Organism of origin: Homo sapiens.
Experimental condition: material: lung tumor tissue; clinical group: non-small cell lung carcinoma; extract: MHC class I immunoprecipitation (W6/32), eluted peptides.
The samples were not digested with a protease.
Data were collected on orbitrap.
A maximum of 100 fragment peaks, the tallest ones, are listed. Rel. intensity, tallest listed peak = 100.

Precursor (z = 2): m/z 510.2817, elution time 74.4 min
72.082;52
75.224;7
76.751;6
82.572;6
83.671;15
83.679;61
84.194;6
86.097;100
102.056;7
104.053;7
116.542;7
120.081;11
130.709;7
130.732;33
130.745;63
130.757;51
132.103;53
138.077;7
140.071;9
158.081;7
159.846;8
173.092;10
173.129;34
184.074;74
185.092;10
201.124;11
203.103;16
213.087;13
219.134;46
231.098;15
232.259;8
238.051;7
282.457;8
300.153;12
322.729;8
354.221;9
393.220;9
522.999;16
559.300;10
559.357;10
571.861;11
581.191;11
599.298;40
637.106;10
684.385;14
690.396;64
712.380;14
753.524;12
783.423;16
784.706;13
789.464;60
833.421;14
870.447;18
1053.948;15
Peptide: ETVMRIASI
Certainty: secure
Theoretical neutral mass: 1018.5481 Da
Mass error: +0.7 ppm
Matched intensity: 48%
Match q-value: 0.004
Protein match: Serine beta-lactamase-like protein LACTB, mitochondrial (LACTB, P83111)
Residues: 157-165
Organism: Homo sapiens
Measured neutral mass: 1018.549 Da
Order not shown by the fragments: E1-T2, R5-A7
Annotation:
y_1 132.103
y_2 219.134
y_5 559.357
y_6 690.396
y_7 789.464
b_2 231.098
y_2-H2O 201.124
b_2-H2O 213.087
b_5-H2O 599.298
b_5-H2O 2+ 300.153
b_6-H2O 712.380
b_7-H2O 783.423
b_8-H2O 870.447
a_1 102.056
a_2 203.103
immonium V 72.082
immonium L/I 86.097
immonium M 104.053